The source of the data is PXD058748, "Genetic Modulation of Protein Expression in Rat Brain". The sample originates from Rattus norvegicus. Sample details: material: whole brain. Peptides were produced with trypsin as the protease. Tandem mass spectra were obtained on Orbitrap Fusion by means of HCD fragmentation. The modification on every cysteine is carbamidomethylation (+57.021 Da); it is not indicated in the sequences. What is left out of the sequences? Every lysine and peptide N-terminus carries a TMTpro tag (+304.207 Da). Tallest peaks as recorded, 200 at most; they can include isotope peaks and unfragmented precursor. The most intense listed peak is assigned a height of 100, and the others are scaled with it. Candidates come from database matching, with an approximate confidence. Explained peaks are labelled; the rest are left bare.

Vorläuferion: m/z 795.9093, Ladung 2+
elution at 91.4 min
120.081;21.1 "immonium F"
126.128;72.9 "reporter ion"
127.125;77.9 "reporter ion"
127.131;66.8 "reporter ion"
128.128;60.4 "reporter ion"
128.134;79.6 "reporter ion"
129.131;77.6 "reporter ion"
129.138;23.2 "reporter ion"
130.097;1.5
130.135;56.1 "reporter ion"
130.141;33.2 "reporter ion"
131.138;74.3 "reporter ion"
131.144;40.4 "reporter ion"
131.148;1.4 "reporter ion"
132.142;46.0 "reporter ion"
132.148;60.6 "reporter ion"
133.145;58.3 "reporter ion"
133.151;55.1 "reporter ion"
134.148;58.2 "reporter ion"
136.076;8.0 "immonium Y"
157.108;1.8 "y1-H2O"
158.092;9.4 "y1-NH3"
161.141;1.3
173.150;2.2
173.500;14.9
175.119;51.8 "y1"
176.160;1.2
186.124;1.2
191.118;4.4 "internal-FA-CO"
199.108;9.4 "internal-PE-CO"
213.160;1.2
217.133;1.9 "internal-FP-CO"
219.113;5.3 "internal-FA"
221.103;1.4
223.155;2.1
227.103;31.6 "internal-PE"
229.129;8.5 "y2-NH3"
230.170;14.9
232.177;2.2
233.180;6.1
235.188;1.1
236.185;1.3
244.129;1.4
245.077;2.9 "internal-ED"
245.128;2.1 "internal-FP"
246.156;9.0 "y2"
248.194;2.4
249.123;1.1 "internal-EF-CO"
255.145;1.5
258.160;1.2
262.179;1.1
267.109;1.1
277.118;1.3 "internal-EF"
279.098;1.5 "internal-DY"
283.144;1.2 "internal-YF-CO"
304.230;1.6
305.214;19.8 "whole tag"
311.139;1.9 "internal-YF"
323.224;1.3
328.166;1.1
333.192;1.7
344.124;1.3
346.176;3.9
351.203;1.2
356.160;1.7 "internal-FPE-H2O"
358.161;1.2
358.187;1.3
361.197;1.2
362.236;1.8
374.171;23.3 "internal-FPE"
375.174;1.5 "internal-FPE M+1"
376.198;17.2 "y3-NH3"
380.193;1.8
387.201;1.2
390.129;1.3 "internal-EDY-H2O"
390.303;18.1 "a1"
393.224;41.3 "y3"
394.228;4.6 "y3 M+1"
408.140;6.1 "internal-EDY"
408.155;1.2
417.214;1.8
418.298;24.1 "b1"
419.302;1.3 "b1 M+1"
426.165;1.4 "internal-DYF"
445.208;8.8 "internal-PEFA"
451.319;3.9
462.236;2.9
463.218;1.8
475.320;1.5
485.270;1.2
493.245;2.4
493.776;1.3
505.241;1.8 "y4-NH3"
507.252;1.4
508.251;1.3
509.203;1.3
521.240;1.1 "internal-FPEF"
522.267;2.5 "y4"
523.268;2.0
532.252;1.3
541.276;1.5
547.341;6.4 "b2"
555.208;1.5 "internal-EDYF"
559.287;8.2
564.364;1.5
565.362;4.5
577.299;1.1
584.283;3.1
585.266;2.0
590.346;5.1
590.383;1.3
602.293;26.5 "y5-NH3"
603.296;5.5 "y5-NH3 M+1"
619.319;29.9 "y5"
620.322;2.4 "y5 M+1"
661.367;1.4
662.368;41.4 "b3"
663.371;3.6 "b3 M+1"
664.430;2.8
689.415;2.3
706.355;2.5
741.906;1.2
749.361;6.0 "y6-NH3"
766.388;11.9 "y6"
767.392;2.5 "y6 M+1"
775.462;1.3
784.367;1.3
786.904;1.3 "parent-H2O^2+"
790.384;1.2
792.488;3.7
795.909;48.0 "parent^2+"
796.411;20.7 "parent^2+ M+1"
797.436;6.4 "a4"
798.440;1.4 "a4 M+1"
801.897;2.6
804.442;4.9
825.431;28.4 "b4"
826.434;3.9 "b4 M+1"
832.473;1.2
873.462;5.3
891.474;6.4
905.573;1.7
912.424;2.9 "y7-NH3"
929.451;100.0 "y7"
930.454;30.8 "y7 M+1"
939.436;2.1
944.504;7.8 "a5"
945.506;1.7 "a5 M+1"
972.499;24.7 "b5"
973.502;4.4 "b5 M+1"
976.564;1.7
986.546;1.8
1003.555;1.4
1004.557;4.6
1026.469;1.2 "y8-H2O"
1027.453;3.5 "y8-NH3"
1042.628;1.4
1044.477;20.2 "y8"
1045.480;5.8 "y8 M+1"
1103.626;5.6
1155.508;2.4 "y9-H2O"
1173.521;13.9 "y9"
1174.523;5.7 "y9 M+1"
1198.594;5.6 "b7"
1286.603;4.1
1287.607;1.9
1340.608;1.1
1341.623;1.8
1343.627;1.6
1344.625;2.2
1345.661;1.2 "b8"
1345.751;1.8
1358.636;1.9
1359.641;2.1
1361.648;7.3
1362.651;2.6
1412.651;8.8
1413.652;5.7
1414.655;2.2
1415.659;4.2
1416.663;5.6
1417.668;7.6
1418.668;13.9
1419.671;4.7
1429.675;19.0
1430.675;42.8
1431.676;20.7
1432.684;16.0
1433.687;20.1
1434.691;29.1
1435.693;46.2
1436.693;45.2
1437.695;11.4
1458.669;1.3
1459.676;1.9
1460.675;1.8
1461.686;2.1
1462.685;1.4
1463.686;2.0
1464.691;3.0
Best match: IEDYFPEFAR
P(correct): 0.99
Chemical formula: C69[13C]7H108N14[15N]2O21; Bond coverage: 9 of 9; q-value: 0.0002; Observed mass: 1589.804 Da
Apparently also in the isolation window: GLDVDSLVIEHIQVNK (3+), giving y1 451.319, b2 475.320, y2 565.362, b3 590.346, y3 664.430, b4 689.415, y4 792.488, b5 804.442, b6 891.474, y5 905.573, b7 1004.557, y6 1042.628, b8 1103.626, b10 1345.751